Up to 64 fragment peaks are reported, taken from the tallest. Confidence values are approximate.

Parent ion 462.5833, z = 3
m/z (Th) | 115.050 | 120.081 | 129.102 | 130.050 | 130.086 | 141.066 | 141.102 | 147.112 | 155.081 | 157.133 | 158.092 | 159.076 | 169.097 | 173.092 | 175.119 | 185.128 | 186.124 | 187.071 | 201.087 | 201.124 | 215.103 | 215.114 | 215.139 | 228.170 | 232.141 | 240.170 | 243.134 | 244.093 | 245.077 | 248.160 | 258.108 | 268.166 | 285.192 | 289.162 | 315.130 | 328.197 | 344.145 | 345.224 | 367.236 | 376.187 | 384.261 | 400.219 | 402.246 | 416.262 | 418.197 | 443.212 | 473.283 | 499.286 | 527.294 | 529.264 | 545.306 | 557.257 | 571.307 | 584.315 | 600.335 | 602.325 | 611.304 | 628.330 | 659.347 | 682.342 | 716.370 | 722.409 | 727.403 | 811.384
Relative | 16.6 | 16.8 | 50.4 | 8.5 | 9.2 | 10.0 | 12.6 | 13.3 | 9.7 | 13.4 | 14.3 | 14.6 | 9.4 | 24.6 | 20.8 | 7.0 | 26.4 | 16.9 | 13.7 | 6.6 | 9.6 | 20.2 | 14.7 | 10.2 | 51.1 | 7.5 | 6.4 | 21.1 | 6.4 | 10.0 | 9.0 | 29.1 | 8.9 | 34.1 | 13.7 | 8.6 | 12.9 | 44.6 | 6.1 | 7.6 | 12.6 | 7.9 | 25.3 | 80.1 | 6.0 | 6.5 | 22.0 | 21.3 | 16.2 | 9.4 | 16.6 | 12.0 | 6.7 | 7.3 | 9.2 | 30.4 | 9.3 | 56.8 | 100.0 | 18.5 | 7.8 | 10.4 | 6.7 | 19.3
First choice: [+57.0215]-VKVDEVGGEALGR
Confidence: 0.70
Measured neutral mass: 1384.728 Da
Fragment ions: 659.347 = y7, 416.262 = y4, 628.330 = b5, 232.141 = y2, 129.102 = a1, 345.224 = y3, 602.325 = y6, 268.166 = b2-17, 173.092 = internal-EA-28, 499.286 = b4, 244.093 = internal-GGE, 175.119 = y1, 215.114 = y2-17, 187.071 = internal-GE, 115.050 = internal-GG, 545.306 = y5, 527.294 = y5-18, 159.076 = internal-GE-28, 158.092 = y1-17, 201.087 = internal-EA, 315.130 = internal-GGEA, 157.133 = internal-AL-28, 344.145 = internal-VDE, 384.261 = b3, 228.170 = internal-KV, 215.103 = internal-VD, 611.304 = b5-17, 600.335 = a5, 258.108 = internal-GEA, 285.192 = b2, 328.197 = y3-17, 584.315 = y6-18, 185.128 = internal-AL, 727.403 = b6, 443.212 = internal-VDEV, 245.077 = internal-DE, 367.236 = b3-17

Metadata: The sample analysed here came from Homo sapiens. Recorded for this sample: strain: TC-71; material: extracellular vesicles from cell culture medium; health: Ewing sarcoma; medium: IMDM with 10% vesicle-depleted fetal bovine serum; time: 24 h conditioning; extract: RIPA lysate, tryptic digest. Protease for the digest: trypsin. Instrument of acquisition: Q Exactive.